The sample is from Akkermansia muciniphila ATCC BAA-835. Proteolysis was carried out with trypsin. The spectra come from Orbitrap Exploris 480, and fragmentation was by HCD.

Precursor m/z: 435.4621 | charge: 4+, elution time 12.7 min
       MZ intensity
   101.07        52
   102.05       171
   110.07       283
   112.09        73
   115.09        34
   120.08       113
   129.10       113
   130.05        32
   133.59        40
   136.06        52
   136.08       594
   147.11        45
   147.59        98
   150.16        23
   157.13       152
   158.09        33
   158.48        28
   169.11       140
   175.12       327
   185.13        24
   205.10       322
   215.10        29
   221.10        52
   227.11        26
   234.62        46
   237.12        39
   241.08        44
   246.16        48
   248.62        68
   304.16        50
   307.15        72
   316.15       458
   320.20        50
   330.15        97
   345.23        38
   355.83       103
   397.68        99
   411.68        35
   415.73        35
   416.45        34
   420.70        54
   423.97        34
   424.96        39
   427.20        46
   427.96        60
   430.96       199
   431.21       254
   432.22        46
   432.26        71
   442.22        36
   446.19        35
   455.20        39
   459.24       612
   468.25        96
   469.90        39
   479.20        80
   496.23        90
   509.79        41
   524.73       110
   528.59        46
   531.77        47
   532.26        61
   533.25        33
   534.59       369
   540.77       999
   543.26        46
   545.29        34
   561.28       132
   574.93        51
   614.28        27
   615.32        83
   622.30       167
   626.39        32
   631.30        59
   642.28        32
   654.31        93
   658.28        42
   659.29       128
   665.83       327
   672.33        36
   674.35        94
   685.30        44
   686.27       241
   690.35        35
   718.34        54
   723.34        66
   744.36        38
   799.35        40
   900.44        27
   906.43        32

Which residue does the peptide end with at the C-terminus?
R, arginine.

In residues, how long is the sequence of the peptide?
A total of 13 residues.

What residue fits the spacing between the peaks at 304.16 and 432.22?
Observed difference: 128.06. Matching residue: glutamine (Q). Residue mass: 128.06.

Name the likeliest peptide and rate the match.
  HRDSYYSRLEQER: very high

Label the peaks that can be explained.
101.07 → imm. Q
102.05 → imm. E
110.07 → imm. H
112.09 → imm. R-NH3
136.08 → imm. Y
147.59 → b2 2+
158.09 → y1-NH3
175.12 → y1
205.10 → b3 2+
248.62 → b4 2+
304.16 → y2
330.15 → b5 2+
355.83 → b8 3+
411.68 → b6 2+
415.73 → y6 2+
430.96 → precursor-H2O 4+
431.21 → precursor-NH3 4+
432.22 → y3
446.19 → b7-H2O 2+
455.20 → b7 2+
459.24 → y7 2+
479.20 → b4-NH3
524.73 → b8-NH3 2+
531.77 → y8-H2O 2+
532.26 → y8-NH3 2+
533.25 → b8 2+
534.59 → y12 3+
540.77 → y8 2+
543.26 → y4-H2O
622.30 → y9 2+
631.30 → a5
654.31 → b10 2+
659.29 → b5
665.83 → y10 2+
674.35 → y5
718.34 → b11 2+
723.34 → y11 2+

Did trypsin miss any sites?
The chain stayed uncut after R2 and R8, which makes 2.

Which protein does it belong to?
ABC transporter related (Amuc_0963, B2UQR0), residues 255 to 267.

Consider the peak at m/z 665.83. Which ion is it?
m/z 665.83 = y10 2+; the last 10 residues (SYYSRLEQER), charge 2+.